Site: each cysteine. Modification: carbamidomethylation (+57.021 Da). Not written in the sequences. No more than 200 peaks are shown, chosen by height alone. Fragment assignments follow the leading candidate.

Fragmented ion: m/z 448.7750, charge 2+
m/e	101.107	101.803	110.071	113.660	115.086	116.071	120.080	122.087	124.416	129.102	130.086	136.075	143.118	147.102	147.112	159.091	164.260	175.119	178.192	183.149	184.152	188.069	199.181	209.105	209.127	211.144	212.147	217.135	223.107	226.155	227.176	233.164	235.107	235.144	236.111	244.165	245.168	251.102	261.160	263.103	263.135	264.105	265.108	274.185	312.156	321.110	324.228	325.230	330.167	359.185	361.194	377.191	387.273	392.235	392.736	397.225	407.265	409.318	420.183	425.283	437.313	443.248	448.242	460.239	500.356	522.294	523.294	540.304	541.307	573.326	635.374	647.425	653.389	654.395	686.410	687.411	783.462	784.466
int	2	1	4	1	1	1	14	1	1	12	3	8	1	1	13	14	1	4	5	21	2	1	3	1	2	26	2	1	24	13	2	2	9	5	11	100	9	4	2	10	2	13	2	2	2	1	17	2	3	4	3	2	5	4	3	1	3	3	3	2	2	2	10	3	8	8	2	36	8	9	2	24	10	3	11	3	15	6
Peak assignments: y(1) at 147.112, y(2) at 244.165, y(4) at 460.239, y(5) at 573.326, y(6) at 686.410, y(7) at 783.462, y(7)²⁺ at 392.235, b(2) at 211.144, b(3) at 324.228, b(4) at 437.313, b(6) at 653.389, y(1)-H2O at 129.102, y(1)-NH3 at 130.086, y(2)-H2O at 226.155, b(6)-H2O at 635.374, a(2) at 183.149, a(4) at 409.318, internal LL-CO at 199.181, internal LL at 227.176, internal LTD-H2O at 312.156, internal LTD at 330.167, internal LLTD at 443.248, internal PLLTD at 540.304, K immonium at 101.107, a(2) M+1 at 184.152, b(2) M+1 at 212.147, y(2) M+1 at 245.168, b(3) M+1 at 325.230, y(7)²⁺ M+1 at 392.736, internal PLLTD M+1 at 541.307, b(6) M+1 at 654.395, y(6) M+1 at 687.411, y(7) M+1 at 784.466
Call: IPLLTDPK (99%)
From protein: Epoxide hydrolase 1 (EPHX1, P07099); Protein positions: 161-168; Precursor neutral mass: 895.535 Da; Cleavage: one end was not made by the enzyme; Residues the ladder does not order: T5-D6

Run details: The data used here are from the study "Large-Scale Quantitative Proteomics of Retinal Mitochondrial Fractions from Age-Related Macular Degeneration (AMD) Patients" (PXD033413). Taxonomy: Homo sapiens. Sample details: material: retinal pigment epithelium, organelle-enriched fraction; clinical group: early AMD (Minnesota Grading System stage 2). Protein digestion was performed with trypsin. Instrument used: Orbitrap Fusion Lumos.